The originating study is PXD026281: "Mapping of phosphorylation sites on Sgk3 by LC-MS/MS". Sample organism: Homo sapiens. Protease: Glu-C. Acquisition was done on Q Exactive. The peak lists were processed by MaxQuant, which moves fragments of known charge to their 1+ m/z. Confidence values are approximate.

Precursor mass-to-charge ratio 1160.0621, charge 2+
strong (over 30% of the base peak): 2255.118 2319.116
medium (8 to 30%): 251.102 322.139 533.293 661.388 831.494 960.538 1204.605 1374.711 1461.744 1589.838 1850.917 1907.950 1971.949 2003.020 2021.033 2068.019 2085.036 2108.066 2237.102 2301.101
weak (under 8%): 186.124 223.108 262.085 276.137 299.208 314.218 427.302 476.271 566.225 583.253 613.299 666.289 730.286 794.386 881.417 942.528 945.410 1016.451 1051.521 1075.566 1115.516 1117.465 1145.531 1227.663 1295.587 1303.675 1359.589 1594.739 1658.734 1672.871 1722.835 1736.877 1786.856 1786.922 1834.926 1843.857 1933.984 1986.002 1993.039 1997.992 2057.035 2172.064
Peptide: SYAFNM[Oxidation]KSAVEDEGLKGKISE
Estimated probability: 0.99
Close rivals: n/a
PTMs: oxidation on M6 | Molecular formula: C100H159N25O36S | Theoretical neutral mass: 2318.1100 Da | Bond coverage: 18 of 20 | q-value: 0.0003 | Organism: Homo sapiens | Precursor neutral mass: 2318.110 Da
Explained peaks: int KG (186.124), a2 (223.108), b2 (251.102), int NM[Oxidation] (262.085), int M[Oxidation]K (276.137), int GLK (299.208), int KGK (314.218), b3 (322.139), int LKGK (427.302), y4 (476.271), y5 (533.293), b5-NH3 (566.225), b5 (583.253), y6 (661.388), b6-CH4SO (666.289), b6 (730.286), b7-CH4SO (794.386), y8 (831.494), b8-CH4SO (881.417), y9-H2O (942.528), b8 (945.410), y9 (960.538), b9 (1016.451), b10-CH4SO (1051.521), y10 (1075.566), b10 (1115.516), y11 (1204.605), b12-CH4SO (1295.587), y12 (1303.675), b12 (1359.589), y13 (1374.711), y14 (1461.744), y15 (1589.838), b15-CH4SO (1594.739), b15 (1658.734), y16-CH4SO (1672.871), b16-CH4SO (1722.835), y16 (1736.877), y17-CH4SO (1786.922), b17 (1843.857), y17 (1850.917), b18-CH4SO (1907.950), y18-CH4SO (1933.984), b18 (1971.949), y18 (1997.992), b19-CH4SO (2021.033), a19 (2057.035), b19-NH3 (2068.019), b19 (2085.036), b20-CH4SO (2108.066), b20 (2172.064), precursor (2319.116)